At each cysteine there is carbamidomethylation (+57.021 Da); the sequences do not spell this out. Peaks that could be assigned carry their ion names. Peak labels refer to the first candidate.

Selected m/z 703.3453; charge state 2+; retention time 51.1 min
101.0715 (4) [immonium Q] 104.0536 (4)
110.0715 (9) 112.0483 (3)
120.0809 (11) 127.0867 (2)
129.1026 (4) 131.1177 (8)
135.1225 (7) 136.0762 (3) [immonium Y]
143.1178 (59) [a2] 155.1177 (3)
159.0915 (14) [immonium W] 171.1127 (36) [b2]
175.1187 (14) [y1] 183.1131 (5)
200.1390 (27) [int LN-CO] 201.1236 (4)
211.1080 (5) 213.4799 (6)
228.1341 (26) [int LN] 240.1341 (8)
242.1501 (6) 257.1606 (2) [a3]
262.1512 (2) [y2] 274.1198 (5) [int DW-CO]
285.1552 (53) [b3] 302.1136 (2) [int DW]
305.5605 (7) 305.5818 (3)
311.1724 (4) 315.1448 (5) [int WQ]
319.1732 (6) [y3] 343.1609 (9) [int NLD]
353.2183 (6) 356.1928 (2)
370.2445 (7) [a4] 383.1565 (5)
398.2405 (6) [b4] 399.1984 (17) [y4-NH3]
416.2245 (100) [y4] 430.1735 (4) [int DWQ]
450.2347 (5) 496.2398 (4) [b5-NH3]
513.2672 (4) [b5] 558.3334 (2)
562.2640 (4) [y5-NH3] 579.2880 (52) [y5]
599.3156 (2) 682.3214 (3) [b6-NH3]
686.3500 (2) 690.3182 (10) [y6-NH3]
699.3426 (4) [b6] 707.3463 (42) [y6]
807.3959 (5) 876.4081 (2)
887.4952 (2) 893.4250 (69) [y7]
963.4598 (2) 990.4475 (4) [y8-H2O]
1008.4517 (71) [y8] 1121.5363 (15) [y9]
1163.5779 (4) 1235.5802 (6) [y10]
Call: GLNLDWQYPGSR
P(correct): 99%
Modifications: none
Molecular formula: C63H92N18O19
Mass error: -1.8 ppm
Share of listed intensity explained: 83%
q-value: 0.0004
Order not shown by the fragments: G1-L2

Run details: Sampled organism(s): Mus musculus. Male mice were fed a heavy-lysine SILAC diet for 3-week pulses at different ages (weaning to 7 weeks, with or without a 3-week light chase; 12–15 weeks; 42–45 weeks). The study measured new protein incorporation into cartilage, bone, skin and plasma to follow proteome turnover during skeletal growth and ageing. Conditions of this sample: treatment: pulsed SILAC heavy lysine diet. The proteins underwent trypsin digestion. Which fragmentation method? HCD.